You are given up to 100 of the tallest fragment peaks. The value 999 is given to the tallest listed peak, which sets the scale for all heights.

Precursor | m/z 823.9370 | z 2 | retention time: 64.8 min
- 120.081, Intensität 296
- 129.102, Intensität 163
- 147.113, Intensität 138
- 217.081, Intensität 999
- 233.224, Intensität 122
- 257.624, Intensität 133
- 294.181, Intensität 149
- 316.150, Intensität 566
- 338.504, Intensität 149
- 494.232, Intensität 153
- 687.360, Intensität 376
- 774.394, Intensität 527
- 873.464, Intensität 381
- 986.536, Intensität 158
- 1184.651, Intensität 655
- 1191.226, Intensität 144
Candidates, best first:
* SEVFPTIVSPSDQLK (confidence 0.99)
PTMs: none | Explained intensity: 83% | Backbone bonds with an ion: 8 of 14 | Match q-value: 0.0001 | Protein match: Uncharacterized protein (ASPBRDRAFT_193969, A0A1L9UUE7) | Protein positions: 580-594 | Observed mass: 1645.859 Da | Stretches of unproven order: S1-E2, P5-T6, P10-L14
Peak annotations: imm(F) = 120.081; y1-H2O = 129.102; y1 = 147.113; b2 = 217.081; b3 = 316.150; y6 = 687.360; b7 = 774.394; b8 = 873.464; y9 = 986.536; y11 = 1184.651

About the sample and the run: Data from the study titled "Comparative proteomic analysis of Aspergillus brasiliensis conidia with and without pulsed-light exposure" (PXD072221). This sample is of Aspergillus brasiliensis CBS 101740 origin. Digestion protease: trypsin. Measured on Q Exactive HF.